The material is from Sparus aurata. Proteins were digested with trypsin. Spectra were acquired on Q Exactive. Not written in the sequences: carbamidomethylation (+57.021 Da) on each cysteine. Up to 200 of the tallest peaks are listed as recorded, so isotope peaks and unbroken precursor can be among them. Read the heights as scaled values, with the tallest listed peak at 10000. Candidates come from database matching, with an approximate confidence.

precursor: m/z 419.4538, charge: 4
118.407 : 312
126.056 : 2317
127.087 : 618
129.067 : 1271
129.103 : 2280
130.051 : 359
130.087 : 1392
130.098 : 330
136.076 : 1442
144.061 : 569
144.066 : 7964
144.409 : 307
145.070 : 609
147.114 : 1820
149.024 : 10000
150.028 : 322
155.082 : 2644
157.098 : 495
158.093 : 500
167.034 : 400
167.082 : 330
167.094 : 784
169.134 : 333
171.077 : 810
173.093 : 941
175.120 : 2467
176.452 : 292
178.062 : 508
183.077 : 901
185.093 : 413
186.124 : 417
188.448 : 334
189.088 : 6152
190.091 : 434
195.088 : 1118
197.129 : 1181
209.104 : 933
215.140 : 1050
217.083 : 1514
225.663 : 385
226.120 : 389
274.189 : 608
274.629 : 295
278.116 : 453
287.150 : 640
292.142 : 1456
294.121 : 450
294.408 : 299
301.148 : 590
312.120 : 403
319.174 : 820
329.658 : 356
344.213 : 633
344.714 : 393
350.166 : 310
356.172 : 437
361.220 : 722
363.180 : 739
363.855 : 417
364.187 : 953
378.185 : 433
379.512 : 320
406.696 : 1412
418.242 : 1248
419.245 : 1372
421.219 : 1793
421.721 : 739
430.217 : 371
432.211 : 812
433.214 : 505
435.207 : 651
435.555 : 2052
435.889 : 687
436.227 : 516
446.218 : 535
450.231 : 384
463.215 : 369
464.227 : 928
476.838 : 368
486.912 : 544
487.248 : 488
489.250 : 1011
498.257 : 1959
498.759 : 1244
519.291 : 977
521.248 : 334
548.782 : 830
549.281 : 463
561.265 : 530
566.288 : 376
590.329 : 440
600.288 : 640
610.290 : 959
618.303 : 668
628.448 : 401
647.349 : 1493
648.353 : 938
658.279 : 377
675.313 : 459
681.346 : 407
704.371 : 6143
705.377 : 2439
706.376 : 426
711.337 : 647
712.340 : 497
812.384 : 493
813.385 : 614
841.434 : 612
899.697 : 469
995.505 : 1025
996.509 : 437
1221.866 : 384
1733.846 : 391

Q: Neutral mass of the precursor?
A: 1673.786 Da, calculated as (m/z − 1.00728) × 4.

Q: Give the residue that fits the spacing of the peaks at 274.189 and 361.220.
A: The distance between the peaks is 87.031, which fits the residue mass of serine (S), 87.032.

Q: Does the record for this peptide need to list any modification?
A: None to report.

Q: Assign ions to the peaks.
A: [(175.120, "y1"), (274.189, "y2"), (361.220, "y3"), (519.291, "y5"), (590.329, "y6"), (647.349, "y7"), (704.371, "y8"), (841.434, "y9"), (421.219, "y9++"), (995.505, "y11"), (498.257, "y11++"), (548.782, "y12++"), (435.555, "y14+++"), (681.346, "y15++"), (486.912, "y16+++"), (217.083, "b2"), (158.093, "y1-NH3"), (489.250, "y11-H2O++"), (189.088, "a2"), (292.142, "int. PGH"), (363.180, "int. PGHA"), (464.227, "int. PGHAT"), (190.091, "a2 iso1"), (421.721, "y9++ iso1"), (435.889, "y14+++ iso1"), (436.227, "y14+++ iso2"), (487.248, "y16+++ iso1"), (498.759, "y11++ iso1"), (549.281, "y12++ iso1"), (648.353, "y7 iso1"), (705.377, "y8 iso1"), (706.376, "y8 iso2"), (996.509, "y11 iso1")]

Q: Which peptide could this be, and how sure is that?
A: DTPGHATPGHGGATGSVR
ID confidence: 99%

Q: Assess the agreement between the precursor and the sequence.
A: m/z calculated: 419.4540. Resulting error: -0.5 ppm.

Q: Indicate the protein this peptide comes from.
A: Splicing factor 3B subunit 1 (SF3B1, A0A671YK81), residues 282 to 299.